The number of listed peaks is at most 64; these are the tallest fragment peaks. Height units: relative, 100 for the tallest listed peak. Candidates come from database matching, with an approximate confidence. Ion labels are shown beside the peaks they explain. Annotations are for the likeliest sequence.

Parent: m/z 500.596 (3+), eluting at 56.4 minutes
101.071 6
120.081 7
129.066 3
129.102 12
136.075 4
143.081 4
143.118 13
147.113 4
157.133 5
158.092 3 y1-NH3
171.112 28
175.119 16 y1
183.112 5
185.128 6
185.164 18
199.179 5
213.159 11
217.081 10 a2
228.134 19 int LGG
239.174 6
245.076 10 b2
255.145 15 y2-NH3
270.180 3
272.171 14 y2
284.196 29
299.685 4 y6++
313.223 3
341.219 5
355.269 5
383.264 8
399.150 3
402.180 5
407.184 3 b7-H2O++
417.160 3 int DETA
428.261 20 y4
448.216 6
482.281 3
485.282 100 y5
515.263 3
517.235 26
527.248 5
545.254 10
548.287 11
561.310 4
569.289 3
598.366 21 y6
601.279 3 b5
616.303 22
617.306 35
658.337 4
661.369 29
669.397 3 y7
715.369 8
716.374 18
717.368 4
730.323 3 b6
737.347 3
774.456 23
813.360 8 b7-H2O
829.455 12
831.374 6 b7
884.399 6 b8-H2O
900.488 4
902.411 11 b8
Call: DELKDETALGGVPR (confidence 99%)
PTMs: none | Formula: C63H106N18O24 | Calculated mass: 1498.7627 Da | Bonds covered: 9 of 13 | Order not shown by the fragments: D1-E2, L3-D5, G11-V12

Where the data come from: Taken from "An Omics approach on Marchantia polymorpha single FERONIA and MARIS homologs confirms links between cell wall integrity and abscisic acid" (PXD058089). This one is from Marchantia polymorpha. Conditions of this sample: run type: fraction series; material: thallus with rhizoids; pooled conditions: Tak-1, Tak-2, Mpfer-1, Mpmri-1; extract: strong cation exchange fractionation; fraction: SCX fraction 6. Peptides were produced with trypsin as the protease. Recorded with HCD fragmentation (instrument: Q Exactive Plus).